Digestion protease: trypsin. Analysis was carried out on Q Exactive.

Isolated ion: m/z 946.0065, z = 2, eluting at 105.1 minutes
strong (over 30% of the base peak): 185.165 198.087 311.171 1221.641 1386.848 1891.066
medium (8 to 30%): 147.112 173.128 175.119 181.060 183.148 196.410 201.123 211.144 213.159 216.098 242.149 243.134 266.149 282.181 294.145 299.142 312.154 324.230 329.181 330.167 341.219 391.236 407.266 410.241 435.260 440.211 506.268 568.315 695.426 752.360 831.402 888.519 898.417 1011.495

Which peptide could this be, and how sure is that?
VIQSLEPLLFNMDMLK (confidence 99%)

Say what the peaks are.
y1	147.112
y3	391.236
y4	506.268
y7	898.417
y8	1011.495
y10	1221.641
b2	213.159
b3	341.219
y14-NH3(2+)	831.402
b4-H2O	410.241
a2	185.165
int. IQS-H2O	311.171
int. SLE-H2O	312.154
int. PLL	324.230
int. IQS	329.181
int. SLE	330.167

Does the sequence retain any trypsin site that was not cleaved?
Count: 0.

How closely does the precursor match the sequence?
Referenced to the computed m/z of 946.0070, the error is -0.5 ppm.